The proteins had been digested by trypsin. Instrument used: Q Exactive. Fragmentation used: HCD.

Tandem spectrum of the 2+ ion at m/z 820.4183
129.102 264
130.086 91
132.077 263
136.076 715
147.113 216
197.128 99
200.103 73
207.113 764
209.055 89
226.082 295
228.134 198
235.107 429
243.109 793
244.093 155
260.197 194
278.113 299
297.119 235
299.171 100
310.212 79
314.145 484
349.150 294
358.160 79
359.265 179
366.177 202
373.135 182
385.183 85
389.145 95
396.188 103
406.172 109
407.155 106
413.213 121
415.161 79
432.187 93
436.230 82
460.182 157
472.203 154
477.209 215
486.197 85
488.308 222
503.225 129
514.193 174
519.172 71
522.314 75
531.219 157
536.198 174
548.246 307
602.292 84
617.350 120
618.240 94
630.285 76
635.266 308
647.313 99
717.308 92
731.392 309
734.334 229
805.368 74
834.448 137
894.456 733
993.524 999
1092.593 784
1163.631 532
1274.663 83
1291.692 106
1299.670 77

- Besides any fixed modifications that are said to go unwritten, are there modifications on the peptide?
  No reportable modification.

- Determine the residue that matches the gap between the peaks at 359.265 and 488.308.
  Observed 129.043, residue mass 129.043, matched to glutamate (E).

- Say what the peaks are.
  993.524 is y(8), 243.109 is NQ internal, 1092.593 is y(9), 207.113 is a(2), 894.456 is y(7), 136.076 is imm(Y), 1163.631 is y(10), 314.145 is NQA internal, 235.107 is b(2), 731.392 is y(6), 548.246 is b(5), 278.113 is YN internal, 226.082 is NE-H2O internal, 349.150 is b(3), 129.102 is y(1)-H2O, 488.308 is y(4), 147.113 is y(1), 477.209 is b(4), 260.197 is y(2), 373.135 is NEE internal, 359.265 is y(3), 536.198 is YNEE internal, 460.182 is b(4)-NH3, 531.219 is b(5)-NH3, 244.093 is NE internal, 472.203 is NEEV internal, 413.213 is NQAV internal, 617.350 is y(5), 406.172 is YNQ internal, 407.155 is YNE internal, 1291.692 is y(11), 299.171 is QAV internal, 647.313 is b(6), 389.145 is YNE-H2O internal, 130.086 is y(1)-NH3, 1274.663 is y(11)-NH3, 358.160 is EEV internal, 630.285 is b(6)-NH3, 200.103 is QA internal

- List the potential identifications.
  AYNQAVVYNEEVIK (99%)

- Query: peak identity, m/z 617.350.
  The ion y(5) accounts for m/z 617.350: the last 5 residues (EEVIK), charge 1+.

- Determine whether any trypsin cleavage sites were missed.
  Count: 0.